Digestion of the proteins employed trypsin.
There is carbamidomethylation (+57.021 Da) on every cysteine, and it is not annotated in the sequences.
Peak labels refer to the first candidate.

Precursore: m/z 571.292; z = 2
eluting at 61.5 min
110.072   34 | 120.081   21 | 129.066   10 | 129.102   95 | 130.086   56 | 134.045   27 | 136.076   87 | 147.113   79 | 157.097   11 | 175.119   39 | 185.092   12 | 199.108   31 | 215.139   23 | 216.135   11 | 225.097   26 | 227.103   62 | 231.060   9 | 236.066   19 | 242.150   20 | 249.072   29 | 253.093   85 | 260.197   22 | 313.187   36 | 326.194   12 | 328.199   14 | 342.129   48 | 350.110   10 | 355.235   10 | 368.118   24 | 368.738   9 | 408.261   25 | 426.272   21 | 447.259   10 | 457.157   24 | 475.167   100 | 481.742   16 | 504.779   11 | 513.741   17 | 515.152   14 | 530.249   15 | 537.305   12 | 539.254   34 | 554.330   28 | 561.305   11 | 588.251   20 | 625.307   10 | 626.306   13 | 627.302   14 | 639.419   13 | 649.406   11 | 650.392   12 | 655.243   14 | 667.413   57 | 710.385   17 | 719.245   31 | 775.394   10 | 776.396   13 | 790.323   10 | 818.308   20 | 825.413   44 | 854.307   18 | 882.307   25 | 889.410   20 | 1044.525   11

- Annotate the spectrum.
  134.045,y1
157.097,a2
185.092,b2
231.060,y2-H2O
249.072,y2
313.187,b3
342.129,internal PED
355.235,internal IQL
408.261,b4-H2O
426.272,b4
447.259,b8 2+
457.157,y4-H2O
475.167,y4
537.305,b5-NH3
554.330,b5
588.251,y5
639.419,a6
649.406,b6-H2O
650.392,b6-NH3
667.413,b6
1044.525,y9

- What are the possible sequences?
  PSKIQLPEDD (0.99)

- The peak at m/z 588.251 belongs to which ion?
  The annotation at m/z 588.251 is y5, which stands for the last 5 residues (LPEDD), charge 1+.

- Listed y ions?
  y1, y2, y4, y5 and y9.

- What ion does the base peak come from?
  m/z 475.167 is labelled y4, which refers to the last 4 residues (PEDD), charge 1+.